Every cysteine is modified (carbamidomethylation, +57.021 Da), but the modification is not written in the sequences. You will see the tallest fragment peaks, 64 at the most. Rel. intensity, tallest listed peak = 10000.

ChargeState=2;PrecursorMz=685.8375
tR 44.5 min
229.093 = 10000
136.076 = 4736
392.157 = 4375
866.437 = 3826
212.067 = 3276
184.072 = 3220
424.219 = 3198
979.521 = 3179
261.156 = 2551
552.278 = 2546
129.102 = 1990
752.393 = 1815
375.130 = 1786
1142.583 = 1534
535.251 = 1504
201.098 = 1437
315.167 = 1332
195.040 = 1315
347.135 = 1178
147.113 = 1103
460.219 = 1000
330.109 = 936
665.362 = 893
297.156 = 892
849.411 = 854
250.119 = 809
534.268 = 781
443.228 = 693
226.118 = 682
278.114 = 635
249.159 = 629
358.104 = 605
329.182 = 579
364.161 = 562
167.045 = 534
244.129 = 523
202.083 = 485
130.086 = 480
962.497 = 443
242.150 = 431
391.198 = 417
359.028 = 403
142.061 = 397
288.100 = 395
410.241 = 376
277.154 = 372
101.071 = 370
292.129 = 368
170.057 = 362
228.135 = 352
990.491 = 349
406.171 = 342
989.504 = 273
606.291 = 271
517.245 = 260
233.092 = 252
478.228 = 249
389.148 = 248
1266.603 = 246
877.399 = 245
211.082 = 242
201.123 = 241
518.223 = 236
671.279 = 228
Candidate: NNYLNSIQYNK
P(correct): 99%
Explained intensity: 86%; Bond coverage: 9 of 10; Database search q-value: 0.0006; Taxon: Plasmodium falciparum; Cleavage: one end was not made by the enzyme
Matched peaks: 147.113 is y1; 261.156 is y2; 424.219 is y3; 552.278 is y4; 665.362 is y5; 752.393 is y6; 866.437 is y7; 979.521 is y8; 1142.583 is y9; 229.093 is b2; 392.157 is b3; 129.102 is y1-H2O; 130.086 is y1-NH3; 244.129 is y2-NH3; 534.268 is y4-H2O; 535.251 is y4-NH3; 849.411 is y7-NH3; 962.497 is y8-NH3; 211.082 is b2-H2O; 212.067 is b2-NH3; 375.130 is b3-NH3; 201.098 is a2; 364.161 is a3; 184.072 is NS-H2O internal; 201.123 is SI internal; 202.083 is NS internal; 228.135 is LN internal; 242.150 is IQ internal; 249.159 is YL-CO internal; 250.119 is NY-CO internal; 277.154 is YL internal; 278.114 is NY internal; 292.129 is QY internal; 297.156 is LNS-H2O internal; 315.167 is LNS internal; 329.182 is SIQ internal; 391.198 is NYL internal; 406.171 is QYN internal; 443.228 is NSIQ internal; 478.228 is YLNS internal; 101.071 is imm. Q; 136.076 is imm. Y

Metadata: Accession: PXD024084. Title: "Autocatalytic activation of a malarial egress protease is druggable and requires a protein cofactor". Derived from Plasmodium falciparum 3D7. Conditions of this sample: material: schizonts (in human erythrocytes); extract: anti-HA immunoprecipitate, SDS-PAGE gel band; fraction: gel band I. Protein digestion was performed with trypsin. Run on Orbitrap Fusion Lumos, fragmented with HCD.